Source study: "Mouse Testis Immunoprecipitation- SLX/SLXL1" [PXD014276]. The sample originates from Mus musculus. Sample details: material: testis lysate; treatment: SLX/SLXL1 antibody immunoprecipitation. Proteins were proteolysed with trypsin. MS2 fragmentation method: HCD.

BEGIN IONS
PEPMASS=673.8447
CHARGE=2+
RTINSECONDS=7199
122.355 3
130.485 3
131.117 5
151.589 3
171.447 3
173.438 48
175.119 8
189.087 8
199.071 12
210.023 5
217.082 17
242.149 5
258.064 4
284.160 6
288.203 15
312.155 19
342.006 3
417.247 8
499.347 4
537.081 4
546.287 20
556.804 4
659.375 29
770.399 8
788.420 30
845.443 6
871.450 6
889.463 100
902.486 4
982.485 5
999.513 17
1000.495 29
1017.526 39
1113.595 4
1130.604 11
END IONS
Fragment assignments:
mz,ion
175.12,y1 +R
288.20,y2 +L
417.25,y3 +E
546.29,y4 +E
659.38,y5 +L
788.42,y6 +E
889.46,y7 +T
1017.53,y8 +Q
1130.60,y9 +L
217.08,b2 +DT
770.40,y6-H2O
871.45,y7-H2O
999.51,y8-H2O
1000.50,y8-NH3
1113.60,y9-NH3
556.80,y9-H2O++
199.07,b2-H2O
312.16,b3-H2O
189.09,a2
242.15,int(LQ)
Assignment: DTLQTELEELR
Conf.: high
Other possibilities: nothing close
Molecular formula: C56H95N15O23
Calculated mass: 1345.6725 Da
Matched intensity: 79%
Bond coverage: 9 of 10
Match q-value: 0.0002
From protein: Coiled-coil domain-containing protein 13 (Ccdc13, D3YV10)
Observed mass: 1345.675 Da
Residues the ladder does not order: D1-T2